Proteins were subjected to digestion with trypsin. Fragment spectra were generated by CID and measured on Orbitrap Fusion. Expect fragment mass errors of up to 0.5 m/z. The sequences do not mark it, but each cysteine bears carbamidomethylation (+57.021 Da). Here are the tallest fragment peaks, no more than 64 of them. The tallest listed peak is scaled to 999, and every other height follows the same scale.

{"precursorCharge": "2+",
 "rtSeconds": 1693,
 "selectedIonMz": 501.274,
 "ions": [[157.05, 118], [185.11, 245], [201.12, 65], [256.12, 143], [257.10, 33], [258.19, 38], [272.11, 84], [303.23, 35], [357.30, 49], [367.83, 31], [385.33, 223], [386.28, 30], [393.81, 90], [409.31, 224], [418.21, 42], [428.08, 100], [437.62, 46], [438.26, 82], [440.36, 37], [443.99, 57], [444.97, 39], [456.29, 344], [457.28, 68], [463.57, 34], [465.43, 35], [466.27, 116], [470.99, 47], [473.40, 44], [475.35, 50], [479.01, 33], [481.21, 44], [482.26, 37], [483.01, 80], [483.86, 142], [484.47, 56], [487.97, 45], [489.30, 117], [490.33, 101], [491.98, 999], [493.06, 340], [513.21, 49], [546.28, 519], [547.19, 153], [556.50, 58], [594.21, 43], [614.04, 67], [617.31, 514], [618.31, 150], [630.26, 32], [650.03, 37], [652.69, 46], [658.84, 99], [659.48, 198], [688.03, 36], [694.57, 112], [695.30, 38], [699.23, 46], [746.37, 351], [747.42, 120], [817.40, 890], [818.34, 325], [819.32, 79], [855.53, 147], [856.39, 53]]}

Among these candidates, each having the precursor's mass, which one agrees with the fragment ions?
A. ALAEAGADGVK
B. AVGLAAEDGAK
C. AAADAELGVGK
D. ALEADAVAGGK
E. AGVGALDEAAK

Option A.

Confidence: secure
Labelled peaks:
a2	157.05
b2	185.11
b3	256.12
y3	303.23
a4	357.30
b4	385.33
b4 M+1	386.28
y9^2+	409.31
y4	418.21
b5-18	438.26
b5	456.29
b5 M+1	457.28
y5	489.30
precursor-18^2+	491.98
b6	513.21
y6	546.28
y6 M+1	547.19
y7	617.31
y7 M+1	618.31
y8	746.37
y8 M+1	747.42
y9	817.40
y9 M+1	818.34
b10	855.53
b10 M+1	856.39